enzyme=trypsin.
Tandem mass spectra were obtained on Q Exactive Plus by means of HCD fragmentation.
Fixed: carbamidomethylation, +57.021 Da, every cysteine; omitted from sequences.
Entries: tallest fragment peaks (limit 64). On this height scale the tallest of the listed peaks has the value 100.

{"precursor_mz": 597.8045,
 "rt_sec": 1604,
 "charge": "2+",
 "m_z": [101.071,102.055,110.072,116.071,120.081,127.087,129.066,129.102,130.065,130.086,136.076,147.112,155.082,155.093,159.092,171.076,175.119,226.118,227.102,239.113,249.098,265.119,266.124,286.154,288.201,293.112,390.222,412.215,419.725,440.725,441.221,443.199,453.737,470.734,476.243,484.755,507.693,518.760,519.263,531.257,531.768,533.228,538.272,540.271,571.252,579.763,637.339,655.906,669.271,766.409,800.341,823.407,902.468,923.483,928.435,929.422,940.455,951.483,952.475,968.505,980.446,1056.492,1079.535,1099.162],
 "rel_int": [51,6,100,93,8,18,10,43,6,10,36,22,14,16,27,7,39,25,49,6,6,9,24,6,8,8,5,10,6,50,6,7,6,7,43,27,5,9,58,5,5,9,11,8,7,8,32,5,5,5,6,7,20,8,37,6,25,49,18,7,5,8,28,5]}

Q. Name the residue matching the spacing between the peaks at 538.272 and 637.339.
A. The gap comes to 99.067. The residue that fits is valine (V), residue mass 99.068.

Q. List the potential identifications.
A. KGNTHVWGAQP, near certain

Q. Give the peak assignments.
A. imm Q (101.071); imm H (110.072); y1+ (116.071); internal GA (129.066); imm W (159.092); y2-H2O+ (226.118); y2-NH3+ (227.102); internal TH (239.113); internal VW (286.154); b7++ (412.215); b8++ (440.725); b9++ (476.243); b10-NH3++ (531.768); b5+ (538.272); b10++ (540.271); b6+ (637.339); b7+ (823.407); a9+ (923.483); b9+ (951.483); b10+ (1079.535)

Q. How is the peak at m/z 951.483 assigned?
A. The annotation at m/z 951.483 is b9+, which stands for the first 9 residues (KGNTHVWGA), charge 1+.

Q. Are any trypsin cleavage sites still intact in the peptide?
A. After K1; 1 in total.

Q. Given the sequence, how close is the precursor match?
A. With a calculated m/z of 597.8044, the error comes to +0.2 ppm.

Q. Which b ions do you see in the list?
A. b5, b6, b7, b8, b9 and b10.